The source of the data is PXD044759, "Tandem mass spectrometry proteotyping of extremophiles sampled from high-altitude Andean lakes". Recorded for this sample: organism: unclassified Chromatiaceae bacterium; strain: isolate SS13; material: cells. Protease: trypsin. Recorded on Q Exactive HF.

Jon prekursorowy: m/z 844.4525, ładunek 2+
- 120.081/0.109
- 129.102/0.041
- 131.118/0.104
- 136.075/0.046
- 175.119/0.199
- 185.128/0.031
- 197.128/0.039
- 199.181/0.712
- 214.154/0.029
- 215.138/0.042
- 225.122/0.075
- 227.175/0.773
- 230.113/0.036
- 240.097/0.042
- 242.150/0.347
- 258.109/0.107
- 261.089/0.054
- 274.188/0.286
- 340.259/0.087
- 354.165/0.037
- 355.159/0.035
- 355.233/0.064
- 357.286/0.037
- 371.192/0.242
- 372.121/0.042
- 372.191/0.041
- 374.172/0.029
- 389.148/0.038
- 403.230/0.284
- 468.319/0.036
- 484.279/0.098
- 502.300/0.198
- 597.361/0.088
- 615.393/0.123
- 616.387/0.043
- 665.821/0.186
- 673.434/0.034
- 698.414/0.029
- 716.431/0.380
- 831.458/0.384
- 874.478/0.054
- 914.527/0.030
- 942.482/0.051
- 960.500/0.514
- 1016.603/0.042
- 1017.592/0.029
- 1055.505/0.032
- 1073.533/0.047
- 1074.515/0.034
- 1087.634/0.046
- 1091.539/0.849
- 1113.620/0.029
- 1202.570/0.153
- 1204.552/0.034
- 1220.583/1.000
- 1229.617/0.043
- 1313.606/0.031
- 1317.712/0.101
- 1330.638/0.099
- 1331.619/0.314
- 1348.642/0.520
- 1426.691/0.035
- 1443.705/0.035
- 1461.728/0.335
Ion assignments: y1 175.119, y2 274.188, y3 403.230, y4 502.300, y6 716.431, y7 831.458, y8 960.500, y9 1091.539, y10 1220.583, y11 1348.642, y12 1461.728, b2 227.175, b3 340.259, b4 468.319, b5 597.361, y6-H2O 698.414, y8-H2O 942.482, y9-NH3 1074.515, y10-H2O 1202.570, y11-H2O 1330.638, y11-NH3 1331.619, y11-H2O^2 665.821, y12-H2O 1443.705, b9-H2O 1055.505, a2 199.181, internal TL-H2O 197.128, internal IQ-CO 214.154, internal TL 215.138, internal QE-CO 230.113, internal QE-H2O 240.097, internal IQ 242.150, internal QE 258.109, internal EM 261.089, internal IIQ 355.233, internal IQE 371.192, internal QEM 389.148, internal IIQE 484.279
Match: LIIQEMEDTLVEVR
Estimated confidence: 99%
Mass error: +2.5 ppm
Explained intensity: 87%
Bonds covered: 11 of 13
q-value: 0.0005
Measured neutral mass: 1686.890 Da